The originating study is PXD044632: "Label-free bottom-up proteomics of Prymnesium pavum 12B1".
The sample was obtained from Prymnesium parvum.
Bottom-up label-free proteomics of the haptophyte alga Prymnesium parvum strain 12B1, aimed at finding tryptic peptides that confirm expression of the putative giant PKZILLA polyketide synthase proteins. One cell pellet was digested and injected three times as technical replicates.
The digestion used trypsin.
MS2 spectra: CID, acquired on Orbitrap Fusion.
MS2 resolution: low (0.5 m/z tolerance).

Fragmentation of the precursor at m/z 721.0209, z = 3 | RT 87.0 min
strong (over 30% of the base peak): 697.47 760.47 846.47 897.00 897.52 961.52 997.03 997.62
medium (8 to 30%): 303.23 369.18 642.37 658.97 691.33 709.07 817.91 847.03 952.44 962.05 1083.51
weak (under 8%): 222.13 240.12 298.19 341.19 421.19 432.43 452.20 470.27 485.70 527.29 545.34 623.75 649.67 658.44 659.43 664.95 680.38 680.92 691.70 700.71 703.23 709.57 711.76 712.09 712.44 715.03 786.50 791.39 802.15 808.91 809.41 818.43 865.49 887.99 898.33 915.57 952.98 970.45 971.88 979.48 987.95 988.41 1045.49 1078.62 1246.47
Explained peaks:
303.23: y2 +KR
545.34: y4 +LE
658.44: y5 +L
786.50: y6 +Q
915.57: y7 +E
1078.62: y8 +Y
680.38: y11^2 +PAL
760.47: y12^2 +C[+57.0215]
817.91: y13^2 +D
846.47: y14^2 +G
897.00: y15^2 +T
961.52: y16^2 +E
997.03: y17^2 +A
1045.49: y18^2 +P
697.47: y18^3
240.12: b3 +APA
369.18: b4 +E
470.27: b5 +T
527.29: b6 +G
642.37: b7 +D
970.45: b10 +C[+57.0215]PA
485.70: b10^2
1083.51: b11 +L
1246.47: b12 +Y
623.75: b12^2
865.49: b16^2
222.13: b3-H2O
452.20: b5-H2O
341.19: a4
952.44: b10-H2O or y16-H2O^2
Suggested sequence: APAETGDC[+57.0215]PALYEQLLEKR
How sure: confident
Molecular formula: C93H149N25O32S; Theoretical neutral mass: 2160.0521 Da; Mass error: -5.2 ppm; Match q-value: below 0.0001